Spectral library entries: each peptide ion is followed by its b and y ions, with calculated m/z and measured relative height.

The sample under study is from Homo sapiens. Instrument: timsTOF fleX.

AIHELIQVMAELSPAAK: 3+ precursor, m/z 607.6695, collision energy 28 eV
322.187(10.0) = b3+
358.203(68.3) = y7++
386.240(38.5) = y4+
403.232(23.5) = b7++
451.230(46.6) = b4+
452.766(94.6) = b8++
473.272(100.0) = y5+
508.776(33.0) = y10++
518.286(46.1) = b9++
553.805(44.3) = b10++
564.314(71.9) = b5+
572.805(54.3) = y11++
586.356(29.9) = y6+
629.347(12.7) = y12++
677.398(51.1) = b6+
715.398(71.0) = y7+
718.384(24.0) = b13++
786.436(29.4) = y8+
805.457(40.3) = b7+
904.525(32.6) = b8+
917.476(50.7) = y9+
1016.544(21.3) = y10+
1035.566(39.8) = b9+
1235.645(5.0) = b11+

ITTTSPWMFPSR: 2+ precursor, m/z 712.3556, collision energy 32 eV
359.204(54.8) = y3+
417.234(59.3) = b4+
504.266(45.9) = b5+
506.272(50.4) = y4+
601.319(81.5) = b6+
637.313(8.9) = y5+
787.398(39.3) = b7+
823.392(45.9) = y6+
918.439(7.4) = b8+
920.445(100.0) = y7+
1007.477(61.5) = y8+
1065.507(63.7) = b9+
1108.524(63.7) = y9+
1209.572(42.2) = y10+
1310.620(28.1) = y11+

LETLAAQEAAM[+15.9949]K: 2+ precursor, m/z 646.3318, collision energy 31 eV
243.134(32.9) = b2+
344.182(33.5) = b3+
528.303(55.7) = b5+
599.340(57.5) = b6+
693.324(100.0) = y6+
727.398(13.2) = b7+
764.361(42.5) = y7+
948.482(39.5) = y9+
1049.530(31.7) = y10+

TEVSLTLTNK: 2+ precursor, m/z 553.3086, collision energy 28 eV
231.098(45.7) = b2+
330.166(46.1) = b3+
362.203(20.5) = y3+
417.198(11.4) = b4+
475.287(53.9) = y4+
576.335(42.9) = y5+
689.419(32.9) = y6+
744.414(19.2) = b7+
776.451(99.1) = y7+
875.520(100.0) = y8+
1004.562(10.0) = y9+

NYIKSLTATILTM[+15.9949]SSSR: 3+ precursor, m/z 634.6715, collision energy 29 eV
684.298(66.7) = y6+
797.382(44.4) = y7+
820.456(100.0) = b7+
891.493(44.4) = b8+
910.466(31.9) = y8+
992.541(20.7) = b9+
1011.514(38.5) = y9+
1082.551(23.0) = y10+

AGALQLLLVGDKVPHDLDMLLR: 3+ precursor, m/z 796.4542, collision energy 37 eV
313.187(23.9) = b4+
441.246(22.9) = b5+
532.328(17.6) = y4+
554.330(40.4) = b6+
555.292(69.1) = y9++
647.354(15.4) = y5+
667.414(24.5) = b7+
668.874(33.0) = y11++
726.387(36.7) = y12++
754.898(70.2) = y13++
756.948(63.8) = b15++
760.439(25.0) = y6+
780.498(39.4) = b8+
804.432(38.3) = y14++
814.462(21.8) = b16++
860.974(53.7) = y15++
875.466(62.7) = y7+
879.566(33.5) = b9+
917.516(100.0) = y16++
936.588(11.2) = b10+
974.058(34.0) = y17++
1038.088(52.6) = y18++
1051.615(26.6) = b11+
1094.630(25.0) = y19++
1109.577(29.2) = y9+
1278.778(29.8) = b13+
1451.767(20.7) = y12+
1508.789(19.2) = y13+

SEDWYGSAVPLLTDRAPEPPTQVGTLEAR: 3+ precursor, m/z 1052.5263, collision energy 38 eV
488.283(52.5) = y4+
518.188(43.2) = b4+
584.820(66.9) = y11++
646.352(37.4) = y6+
681.251(50.3) = b5+
697.867(69.8) = y13++
738.273(30.9) = b6+
811.436(100.0) = y15++
825.305(17.3) = b7+
896.342(43.2) = b8+
919.474(62.6) = y17++
929.952(46.8) = b17++
995.411(40.3) = b9+
1081.084(50.3) = y20++
1130.618(26.6) = y21++
1168.632(38.8) = y11+
1209.653(56.8) = y23++
1238.164(44.6) = y24++
1319.695(44.6) = y25++
1334.648(56.1) = b25++

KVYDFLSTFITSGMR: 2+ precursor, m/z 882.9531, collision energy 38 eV
506.261(62.5) = b4+
551.261(71.1) = y5+
653.329(32.7) = b5+
664.345(9.6) = y6+
766.413(100.0) = b6+
811.413(47.1) = y7+
853.445(80.8) = b7+
912.461(51.0) = y8+
999.493(72.1) = y9+
1112.577(60.6) = y10+
1214.646(29.8) = b10+
1259.645(11.5) = y11+
1374.672(49.0) = y12+

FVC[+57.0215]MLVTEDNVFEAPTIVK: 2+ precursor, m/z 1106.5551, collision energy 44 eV
359.265(49.0) = y3+
407.175(68.6) = b3+
460.313(52.0) = y4+
538.215(68.6) = b4+
557.366(64.7) = y5+
628.403(40.2) = y6+
651.299(76.5) = b5+
750.368(78.4) = b6+
757.445(100.0) = y7+
851.415(37.3) = b7+
904.514(56.9) = y8+
980.458(24.5) = b8+
1003.582(28.4) = y9+
1095.485(56.9) = b9+
1232.652(22.5) = y11+
1308.596(11.8) = b11+
1361.695(46.1) = y12+
1462.742(10.8) = y13+
1655.744(55.9) = b14+
1674.895(46.1) = y15+

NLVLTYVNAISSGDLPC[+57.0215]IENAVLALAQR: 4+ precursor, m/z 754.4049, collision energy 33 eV
303.178(43.1) = y2+
327.203(54.9) = b3+
374.215(41.6) = y3+
440.287(50.0) = b4+
487.299(34.2) = y4+
541.334(29.2) = b5+
558.336(45.0) = y5+
671.420(28.7) = y6+
679.366(37.1) = y12++
704.398(44.1) = b6+
727.893(100.0) = y13++
770.488(18.8) = y7+
803.466(31.2) = b7+
841.525(26.7) = y8+
841.948(38.1) = y15++
870.459(22.3) = y16++
917.509(29.2) = b8+
955.568(29.7) = y9+
957.491(24.8) = y18++
988.546(24.3) = b9+
1014.033(17.3) = y19++
1084.611(11.9) = y10+
1101.630(34.2) = b10+
1197.695(6.4) = y11+
1275.694(30.7) = b12+
1357.726(13.4) = y12+
1454.778(39.1) = y13+
1560.827(12.9) = b15+

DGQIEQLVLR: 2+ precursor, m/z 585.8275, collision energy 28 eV
288.203(52.6) = y2+
301.114(25.4) = b3+
387.271(13.4) = y3+
414.198(60.7) = b4+
500.355(27.3) = y4+
543.241(27.3) = b5+
628.414(39.7) = y5+
671.299(35.4) = b6+
757.457(100.0) = y6+
784.384(13.9) = b7+
870.541(53.6) = y7+
883.452(29.7) = b8+
996.536(30.6) = b9+

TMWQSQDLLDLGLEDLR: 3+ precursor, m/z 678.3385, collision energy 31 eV
288.203(15.6) = y2+
323.182(47.2) = y5++
403.230(16.6) = y3+
408.235(23.0) = y7++
419.175(15.3) = b3+
465.748(21.8) = y8++
532.273(35.3) = y4+
547.233(24.8) = b4+
634.265(34.7) = b5+
645.357(19.6) = y5+
702.378(100.0) = y6+
762.324(9.8) = b6+
815.462(17.8) = y7+
877.351(15.0) = b7+
900.960(20.9) = y15++
930.489(23.9) = y8+
990.435(9.2) = b8+
1043.573(3.1) = y9+
1218.546(24.8) = b10+
1271.684(10.7) = y11+

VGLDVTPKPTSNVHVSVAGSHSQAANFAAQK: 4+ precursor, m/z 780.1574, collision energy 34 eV
270.181(80.8) = b3+
275.171(71.7) = y2+
385.208(24.2) = b4+
484.277(39.4) = b5+
564.314(42.4) = y5+
585.324(50.5) = b6+
658.821(89.9) = y13++
723.391(80.8) = b14++
749.394(60.6) = y7+
772.925(95.9) = b15++
787.390(100.0) = y16++
810.472(69.7) = b8+
820.431(77.8) = y8+
836.924(77.8) = y17++
865.975(85.8) = b17++
948.490(24.2) = y9+
973.521(63.6) = b20++
1035.522(12.1) = y10+
1316.634(48.5) = y13+

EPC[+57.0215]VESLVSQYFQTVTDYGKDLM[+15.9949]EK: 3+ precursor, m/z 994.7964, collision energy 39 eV
486.202(57.7) = b4+
914.429(61.9) = b8+
927.435(55.7) = y15++
1034.980(78.4) = y17++
1084.514(69.1) = y18++
1184.573(85.5) = y20++
1215.556(50.5) = y10+
1249.094(100.0) = y21++
1378.643(89.7) = y23++
1427.170(68.0) = y24++